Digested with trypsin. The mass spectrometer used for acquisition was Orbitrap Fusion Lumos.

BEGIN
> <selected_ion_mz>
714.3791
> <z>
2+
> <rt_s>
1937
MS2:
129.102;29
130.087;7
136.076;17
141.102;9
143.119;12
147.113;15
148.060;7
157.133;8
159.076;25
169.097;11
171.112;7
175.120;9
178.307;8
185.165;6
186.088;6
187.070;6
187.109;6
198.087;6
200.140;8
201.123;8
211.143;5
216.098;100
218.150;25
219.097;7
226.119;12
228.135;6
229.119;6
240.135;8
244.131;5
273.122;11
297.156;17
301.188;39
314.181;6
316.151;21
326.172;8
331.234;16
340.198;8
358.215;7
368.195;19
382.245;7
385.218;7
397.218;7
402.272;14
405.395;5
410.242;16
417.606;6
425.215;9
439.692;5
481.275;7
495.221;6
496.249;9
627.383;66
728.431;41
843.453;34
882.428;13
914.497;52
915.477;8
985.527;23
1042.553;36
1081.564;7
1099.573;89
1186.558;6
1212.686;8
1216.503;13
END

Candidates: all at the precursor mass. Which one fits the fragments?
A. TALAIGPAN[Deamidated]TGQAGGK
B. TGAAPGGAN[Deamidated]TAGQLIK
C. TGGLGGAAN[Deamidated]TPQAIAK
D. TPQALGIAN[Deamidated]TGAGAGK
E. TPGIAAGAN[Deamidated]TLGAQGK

Candidate C, TGGLGGAAN[Deamidated]TPQAIAK. Matched ions (b and y): 1 for A, 2 for B, 13 for C, 1 for D and 1 for E.

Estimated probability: 99%
Annotated peaks: b3 (216.098), y12 (1099.573), y6 (627.383), y9 (914.497), y7 (728.431), y11 (1042.553), y8 (843.453), y1-18 (129.102), y2 (218.150), b2 (159.076), y10 (985.527), b5-18 (368.195), PQA internal (297.156), PQAI internal (410.242), y3 (331.234), y1 (147.113), y4 (402.272), PQ internal (226.119), GL-28 internal (143.119), b7-18 (496.249), b6-18 (425.215), y2-17 (201.123), y2-18 (200.140), GL internal (171.112), y1-17 (130.087), y12-18 (1081.564), PQAIA internal (481.275), b3-18 (198.087), GGL internal (228.135), GGA internal (186.088), AN[Deamidated] internal (187.070)